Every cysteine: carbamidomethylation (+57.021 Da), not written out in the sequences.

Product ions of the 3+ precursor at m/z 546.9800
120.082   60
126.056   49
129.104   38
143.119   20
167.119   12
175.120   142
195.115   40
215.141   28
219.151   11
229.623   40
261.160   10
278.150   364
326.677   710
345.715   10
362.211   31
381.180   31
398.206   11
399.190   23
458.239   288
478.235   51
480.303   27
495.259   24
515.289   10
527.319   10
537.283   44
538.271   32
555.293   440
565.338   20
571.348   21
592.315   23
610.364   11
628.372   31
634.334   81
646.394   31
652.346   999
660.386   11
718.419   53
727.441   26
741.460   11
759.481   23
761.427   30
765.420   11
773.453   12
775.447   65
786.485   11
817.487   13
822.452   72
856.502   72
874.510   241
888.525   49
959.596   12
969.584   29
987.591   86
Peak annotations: [(120.08, "immonium F"), (167.12, "internal PP-CO"), (175.12, "y1"), (195.12, "internal PP"), (215.14, "internal TL"), (229.62, "y4²⁺"), (261.16, "internal LF"), (278.15, "y5²⁺"), (326.68, "y6²⁺"), (362.21, "internal TLF"), (381.18, "internal PPAD"), (458.24, "y4"), (478.24, "internal PPPAD"), (537.28, "y5-H2O"), (538.27, "y5-NH3"), (555.29, "y5"), (571.35, "b5"), (634.33, "y6-H2O"), (652.35, "y6"), (718.42, "b6"), (817.49, "b7"), (822.45, "y8"), (856.50, "b8-H2O"), (874.51, "b8"), (959.60, "a9"), (969.58, "b9-H2O"), (987.59, "b9")]
Hits:
- LDKTLFVGLPPPADR - 90%
Chemical formula: C76H123N19O21 | Calculated mass: 1637.9141 Da | Precursor mass error: +2.5 ppm | Taxon: Homo sapiens

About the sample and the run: The sample was taken from Homo sapiens. The protein sample was treated with trypsin for digestion. The experiment used HCD for fragmentation.